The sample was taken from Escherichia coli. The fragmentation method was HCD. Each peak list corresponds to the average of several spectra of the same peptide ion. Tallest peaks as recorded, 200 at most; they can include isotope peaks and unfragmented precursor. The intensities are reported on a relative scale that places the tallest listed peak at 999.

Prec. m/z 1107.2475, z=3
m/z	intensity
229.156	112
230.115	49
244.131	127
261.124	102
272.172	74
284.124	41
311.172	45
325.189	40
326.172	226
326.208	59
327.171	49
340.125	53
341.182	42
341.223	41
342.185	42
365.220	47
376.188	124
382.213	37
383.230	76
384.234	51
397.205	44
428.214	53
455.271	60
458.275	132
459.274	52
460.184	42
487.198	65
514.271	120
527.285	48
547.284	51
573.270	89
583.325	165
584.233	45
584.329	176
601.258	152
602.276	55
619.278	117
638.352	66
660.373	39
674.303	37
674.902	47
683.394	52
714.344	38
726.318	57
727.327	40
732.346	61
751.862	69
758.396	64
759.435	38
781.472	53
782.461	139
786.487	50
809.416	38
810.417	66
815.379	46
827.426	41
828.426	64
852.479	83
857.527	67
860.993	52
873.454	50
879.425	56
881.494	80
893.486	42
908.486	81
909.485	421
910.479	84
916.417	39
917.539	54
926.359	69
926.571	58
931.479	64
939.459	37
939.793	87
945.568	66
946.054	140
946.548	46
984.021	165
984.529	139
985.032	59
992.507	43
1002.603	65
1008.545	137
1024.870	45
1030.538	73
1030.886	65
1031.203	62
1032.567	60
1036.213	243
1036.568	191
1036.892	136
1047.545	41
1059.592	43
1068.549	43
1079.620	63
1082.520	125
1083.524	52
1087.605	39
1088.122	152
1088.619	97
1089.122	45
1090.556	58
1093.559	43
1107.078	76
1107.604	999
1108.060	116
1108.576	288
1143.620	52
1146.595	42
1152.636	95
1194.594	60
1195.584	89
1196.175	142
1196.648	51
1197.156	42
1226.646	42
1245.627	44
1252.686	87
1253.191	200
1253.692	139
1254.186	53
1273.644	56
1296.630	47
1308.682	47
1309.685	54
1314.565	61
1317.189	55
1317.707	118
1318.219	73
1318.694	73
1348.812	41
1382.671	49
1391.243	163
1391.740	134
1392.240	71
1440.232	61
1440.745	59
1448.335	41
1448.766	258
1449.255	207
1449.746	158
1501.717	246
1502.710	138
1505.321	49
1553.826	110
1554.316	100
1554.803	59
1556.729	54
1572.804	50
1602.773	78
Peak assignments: 458.275 y4, 786.487 y7 +SKL, 857.527 y8 +A, 1348.812 y12, 674.902 y12 2+, 860.993 y16 2+, 917.539 y17 2+ +L, 946.054 y18 2+ +G, 1002.603 y19 2+ +L, 1059.592 y20 2+ +N, 1088.122 y21 2+ +G, 1152.636 y22 2+ +E, 1196.175 y23 2+ +S, 1253.191 y24 2+ +N, 1317.707 y25 2+ +E, 1391.243 y26 2+ +F, 1448.766 y27 2+ +D, 1505.321 y28 2+ +I, 1553.826 y29 2+ +P, 1036.213 y29 3+, 311.172 b3 +VNP, 815.379 b7, 341.223 y6-H2O 2+, 852.479 y16-NH3 2+, 1079.620 y21-NH3 2+, 1143.620 y22-H2O 2+, 1308.682 y25-H2O 2+, 1440.232 y27-NH3 2+, 325.189 internal-NPI, 326.172 internal-PID, 342.185 internal-GNLG, 376.188 internal-IDF, 327.171 internal-PID 13C, 459.274 y4 13C, 946.548 y18 2+ 13C, 1088.619 y21 2+ 13C, 1089.122 y21 2+ 13C2, 1253.692 y24 2+ 13C, 1254.186 y24 2+ 13C2, 1318.219 y25 2+ 13C, 1391.740 y26 2+ 13C, 1392.240 y26 2+ 13C2, 1440.745 y27-NH3 2+ 13C, 1449.255 y27 2+ 13C, 1449.746 y27 2+ 13C2, 1554.316 y29 2+ 13C, 1554.803 y29 2+ 13C2
Sequence: VNPIDFENSEGNLGLSN[Deamidated]AVLQHLASKLPVSR
Confidence: secure
Modifications: deamidation on N17
Chemical formula: C145H235N41O48
Bond coverage: 18 of 30
Taxon: Escherichia coli
Order not fixed by the main ion series: V1-N2, S16-V19, L20-L23, S25-L27, P28-R31